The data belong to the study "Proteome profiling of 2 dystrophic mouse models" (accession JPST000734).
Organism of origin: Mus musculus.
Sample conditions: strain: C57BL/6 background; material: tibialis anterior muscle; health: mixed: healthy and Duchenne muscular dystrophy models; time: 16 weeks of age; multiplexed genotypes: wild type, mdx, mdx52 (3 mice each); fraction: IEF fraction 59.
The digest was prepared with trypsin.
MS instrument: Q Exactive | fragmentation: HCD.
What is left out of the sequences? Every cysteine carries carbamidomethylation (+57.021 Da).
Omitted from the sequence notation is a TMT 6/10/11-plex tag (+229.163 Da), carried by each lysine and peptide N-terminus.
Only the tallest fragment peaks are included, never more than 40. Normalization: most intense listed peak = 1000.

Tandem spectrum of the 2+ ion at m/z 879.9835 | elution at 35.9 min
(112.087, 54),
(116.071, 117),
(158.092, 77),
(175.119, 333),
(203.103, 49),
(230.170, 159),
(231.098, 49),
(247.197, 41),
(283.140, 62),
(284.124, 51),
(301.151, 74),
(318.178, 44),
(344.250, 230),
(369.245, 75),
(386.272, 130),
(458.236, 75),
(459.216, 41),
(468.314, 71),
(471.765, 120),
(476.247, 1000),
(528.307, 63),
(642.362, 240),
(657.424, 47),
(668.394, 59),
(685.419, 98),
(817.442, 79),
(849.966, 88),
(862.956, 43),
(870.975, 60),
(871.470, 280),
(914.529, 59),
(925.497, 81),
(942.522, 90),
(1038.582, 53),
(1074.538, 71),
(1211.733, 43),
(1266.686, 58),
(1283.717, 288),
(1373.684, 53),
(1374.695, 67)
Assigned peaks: 175.12 y1 +R, 318.18 y2 +E(+14.02), 476.25 y4 +AS, 817.44 y7 +LLD, 1074.54 y9 +QE, 1373.68 y12 +VAE, 386.27 b1 +R, 685.42 b4 +VAE, 942.52 b6 +QE, 471.77 b6++, 528.31 b7++ +L, 1283.72 b9 +LD, 642.36 b9++, 158.09 y1-NH3, 301.15 y2-NH3, 458.24 y4-H2O, 459.22 y4-NH3, 468.31 b2-NH3, 668.39 b4-NH3, 925.50 b6-NH3, 1038.58 b7-NH3, 1266.69 b9-NH3, 657.42 a4, 914.53 a6, 870.98 p-H2O++, 871.47 p-NH3++, 203.10 int. SE(+14.02)-CO, 231.10 int. SE(+14.02), 112.09 Imm-R-NH3, 230.17 whole tag, 1374.70 y12 13C
Proposed peptide: RVAEQELLDASE(+14.02)R
Est. probability: 0.90
PTMs: methylation on E12
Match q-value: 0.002
From protein: Myosin-4 (Myh4, Q5SX39)
Residues: 1704-1716
Protein's organism: Mus musculus
Measured neutral mass: 1757.952 Da
Order taken from the database: V2-E4, Q5-E6, L8-D9, A10-S11